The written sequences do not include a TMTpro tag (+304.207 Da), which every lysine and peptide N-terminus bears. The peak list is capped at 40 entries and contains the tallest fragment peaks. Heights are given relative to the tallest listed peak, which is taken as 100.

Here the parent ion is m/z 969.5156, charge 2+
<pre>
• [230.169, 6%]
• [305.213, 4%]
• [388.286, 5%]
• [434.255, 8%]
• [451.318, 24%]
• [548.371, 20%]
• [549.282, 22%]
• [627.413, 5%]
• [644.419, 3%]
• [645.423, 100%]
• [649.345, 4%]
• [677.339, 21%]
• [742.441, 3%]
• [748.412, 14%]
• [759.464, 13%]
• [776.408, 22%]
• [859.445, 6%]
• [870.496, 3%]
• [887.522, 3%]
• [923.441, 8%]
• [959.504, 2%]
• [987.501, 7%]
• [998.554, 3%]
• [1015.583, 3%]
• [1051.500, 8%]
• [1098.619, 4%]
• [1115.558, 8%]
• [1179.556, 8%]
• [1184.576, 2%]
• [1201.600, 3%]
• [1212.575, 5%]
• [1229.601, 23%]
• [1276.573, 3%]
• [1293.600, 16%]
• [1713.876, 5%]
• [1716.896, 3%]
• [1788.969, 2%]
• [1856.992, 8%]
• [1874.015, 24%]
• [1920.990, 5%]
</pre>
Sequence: EDQVM[Oxidation]QQNPPK (prob. 99%)
Elemental formula: C70[13C]14H138N18[15N]4O27S | Matched intensity: 83% | Backbone bonds with an ion: 10 of 10 | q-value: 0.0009 | Measured neutral mass: 1937.017 Da
Annotation: 451.318 (y1), 548.371 (y2), 645.423 (y3), 759.464 (y4), 887.522 (y5), 1015.583 (y6), 434.255 (b1), 549.282 (b2), 677.339 (b3), 776.408 (b4), 923.441 (b5), 1051.500 (b6), 1179.556 (b7), 1293.600 (b8), 627.413 (y3-H2O), 742.441 (y4-NH3), 870.496 (y5-NH3), 998.554 (y6-NH3), 1098.619 (y7-CH4SO), 859.445 (b5-CH4SO), 987.501 (b6-CH4SO), 1115.558 (b7-CH4SO), 1229.601 (b8-CH4SO), 1276.573 (b8-NH3), 649.345 (a3), 748.412 (a4), 305.213 (whole tag)

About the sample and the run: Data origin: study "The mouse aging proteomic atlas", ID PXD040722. Sample from Mus musculus. Recorded for this sample: strain: C57BL/6J; genotype: wild type; mixed in run: ages 6, 15, 24 and 30 months. Protease used: trypsin. The mass spectrometer was Orbitrap Fusion Lumos.